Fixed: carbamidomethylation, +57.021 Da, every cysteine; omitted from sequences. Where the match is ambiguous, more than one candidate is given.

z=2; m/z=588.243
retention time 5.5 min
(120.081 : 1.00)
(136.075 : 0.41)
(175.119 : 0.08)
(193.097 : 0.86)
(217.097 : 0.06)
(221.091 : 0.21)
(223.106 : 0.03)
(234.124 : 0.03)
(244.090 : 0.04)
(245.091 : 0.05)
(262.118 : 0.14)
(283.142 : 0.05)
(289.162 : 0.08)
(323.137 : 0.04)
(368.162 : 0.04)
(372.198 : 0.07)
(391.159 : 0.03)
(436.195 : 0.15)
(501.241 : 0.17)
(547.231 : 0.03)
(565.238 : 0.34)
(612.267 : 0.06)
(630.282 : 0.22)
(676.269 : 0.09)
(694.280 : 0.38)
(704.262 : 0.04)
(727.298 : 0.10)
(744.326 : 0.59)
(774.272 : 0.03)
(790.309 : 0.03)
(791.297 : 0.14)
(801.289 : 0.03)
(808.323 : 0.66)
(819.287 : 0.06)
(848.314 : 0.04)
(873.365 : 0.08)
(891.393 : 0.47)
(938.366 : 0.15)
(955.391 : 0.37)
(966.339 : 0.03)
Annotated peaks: [(175.119, "y1"), (289.162, "y2"), (436.195, "y3"), (565.238, "y4"), (694.280, "y5"), (808.323, "y6"), (955.391, "y7"), (221.091, "b2"), (368.162, "b3"), (372.198, "y3-64"), (501.241, "y4-64"), (547.231, "y4-18"), (630.282, "y5-64"), (676.269, "y5-18"), (744.326, "y6-64"), (790.309, "y6-18"), (791.297, "y6-17"), (891.393, "y7-64"), (938.366, "y7-17"), (193.097, "a2"), (234.124, "internal FN-28"), (244.090, "internal NE"), (262.118, "internal FN"), (391.159, "internal FNE"), (120.081, "F immonium"), (136.075, "Y immonium")]
Candidate: GYFNEEM(+15.99)NR [99%]
Modified residues: oxidation on M7 | Explained intensity: 91% | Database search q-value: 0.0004 | Neutral mass: 1174.471 Da | Order taken from the database: G1-Y2

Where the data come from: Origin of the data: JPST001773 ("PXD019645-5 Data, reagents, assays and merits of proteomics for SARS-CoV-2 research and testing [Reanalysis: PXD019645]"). Proteolysis was carried out with trypsin. Measurements were performed with Orbitrap Fusion Lumos as the instrument.